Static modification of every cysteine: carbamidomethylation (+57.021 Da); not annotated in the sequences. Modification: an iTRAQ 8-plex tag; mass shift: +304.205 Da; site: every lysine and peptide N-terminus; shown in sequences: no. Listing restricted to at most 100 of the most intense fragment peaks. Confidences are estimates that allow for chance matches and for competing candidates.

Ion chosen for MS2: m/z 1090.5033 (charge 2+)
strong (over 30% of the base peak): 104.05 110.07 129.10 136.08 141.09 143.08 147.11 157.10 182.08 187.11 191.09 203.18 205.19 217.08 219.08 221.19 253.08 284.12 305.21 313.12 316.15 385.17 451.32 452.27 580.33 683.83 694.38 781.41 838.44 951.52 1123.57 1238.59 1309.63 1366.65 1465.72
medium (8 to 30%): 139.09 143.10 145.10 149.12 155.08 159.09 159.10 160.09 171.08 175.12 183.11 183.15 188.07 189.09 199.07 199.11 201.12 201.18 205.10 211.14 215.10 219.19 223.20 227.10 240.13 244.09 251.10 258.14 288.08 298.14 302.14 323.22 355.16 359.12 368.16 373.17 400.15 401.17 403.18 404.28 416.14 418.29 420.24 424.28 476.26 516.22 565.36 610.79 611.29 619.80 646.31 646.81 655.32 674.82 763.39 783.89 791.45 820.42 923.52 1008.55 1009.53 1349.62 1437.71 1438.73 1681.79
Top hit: FQNSGLGDDAGVTDVSMY
Est. probability: 99%
Modified residues: only the fixed ones; Monoisotopic mass: 2179.0046 Da; Mass error: -5.8 ppm; Precursor neutral mass: 2178.992 Da; Cleavage: one end was not made by the enzyme
Fragment matches: imm. Y 136.08, b11 1366.65, b1 452.27, b6 951.52, b2 580.33, b3 694.38, b9 1238.59, b5 838.44, imm. M 104.05, b10 1309.63, y1 182.08, y2 313.12, b8 1123.57, b4 781.41, b12 1465.72, int DVS-H2O 284.12, int VTD 316.15, int TDVS 403.18, int VTD-H2O 298.14, int DVS 302.14, b7 1008.55, a6 923.52, int SGL 258.14, int DAG 244.09, int GDD 288.08, b14 1681.79, a1 424.28, int GDDA 359.12, b11-NH3 1349.62, b5-H2O 820.42, int LGDD 401.17, y3 400.15, int SGL-H2O 240.13

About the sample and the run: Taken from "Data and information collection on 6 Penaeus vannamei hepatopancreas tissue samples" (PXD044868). The sample was sourced from Penaeus vannamei. The digest was prepared with trypsin. The measurements were made on Q Exactive HF.